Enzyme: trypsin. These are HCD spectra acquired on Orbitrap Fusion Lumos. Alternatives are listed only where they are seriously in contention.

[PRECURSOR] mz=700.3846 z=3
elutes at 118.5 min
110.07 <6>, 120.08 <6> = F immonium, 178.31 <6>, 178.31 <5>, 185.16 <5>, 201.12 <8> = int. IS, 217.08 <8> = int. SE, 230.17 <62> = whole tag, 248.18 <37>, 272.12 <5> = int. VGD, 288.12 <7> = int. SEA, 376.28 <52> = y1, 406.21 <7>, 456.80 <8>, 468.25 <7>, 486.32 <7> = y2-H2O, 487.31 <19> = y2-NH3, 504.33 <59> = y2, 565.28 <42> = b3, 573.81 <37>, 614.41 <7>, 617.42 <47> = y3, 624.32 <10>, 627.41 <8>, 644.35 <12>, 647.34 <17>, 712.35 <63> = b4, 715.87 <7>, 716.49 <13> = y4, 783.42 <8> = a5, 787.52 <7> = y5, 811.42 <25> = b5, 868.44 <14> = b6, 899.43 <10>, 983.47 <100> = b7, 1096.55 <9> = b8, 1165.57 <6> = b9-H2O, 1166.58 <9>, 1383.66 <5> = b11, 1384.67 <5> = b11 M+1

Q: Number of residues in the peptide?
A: 15 amino acid residues.

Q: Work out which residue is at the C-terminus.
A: Lysine [K].

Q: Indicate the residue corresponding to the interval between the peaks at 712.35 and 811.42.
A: Gap of 99.07 observed, consistent with residue mass 99.07 for valine (V).

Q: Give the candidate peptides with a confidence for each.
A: [+229.1629]-YGDFVGDISEAVIQK[+229.1629] [0.99]